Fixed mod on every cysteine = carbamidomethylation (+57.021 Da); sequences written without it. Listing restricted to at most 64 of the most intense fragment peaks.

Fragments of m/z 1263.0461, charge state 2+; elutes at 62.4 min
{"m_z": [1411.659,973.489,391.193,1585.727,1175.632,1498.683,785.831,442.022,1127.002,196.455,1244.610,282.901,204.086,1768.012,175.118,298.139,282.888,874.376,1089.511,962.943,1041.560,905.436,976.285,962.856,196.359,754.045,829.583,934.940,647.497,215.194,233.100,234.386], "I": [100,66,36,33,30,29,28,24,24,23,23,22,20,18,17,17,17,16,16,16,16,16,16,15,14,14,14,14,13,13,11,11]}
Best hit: SADPDDGPGQSSPPEDGPETVVSER (0.90)
Elemental formula: C102H157N29O46 | Bond coverage: 7 of 24 | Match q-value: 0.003 | Source protein: peptidylprolyl isomerase (FKBP15, A0A671YV90) | Species: Sparus aurata | Observed mass: 2524.078 Da | Order not fixed by the main ion series: S1-D6, G7-Q10, P13-D16, G17-V22, S23-E24
Fragment assignments:
- 1411.659: y13
- 973.489: y9
- 391.193: y3
- 1585.727: y15
- 1498.683: y14
- 175.118: y1
- 962.943: y19^2

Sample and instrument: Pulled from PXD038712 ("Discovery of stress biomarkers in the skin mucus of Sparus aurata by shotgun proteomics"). Origin (species): Sparus aurata. Experimental condition: material: skin mucus; treatment: hypoxia. Proteins were subjected to digestion with trypsin. Instrument: Q Exactive.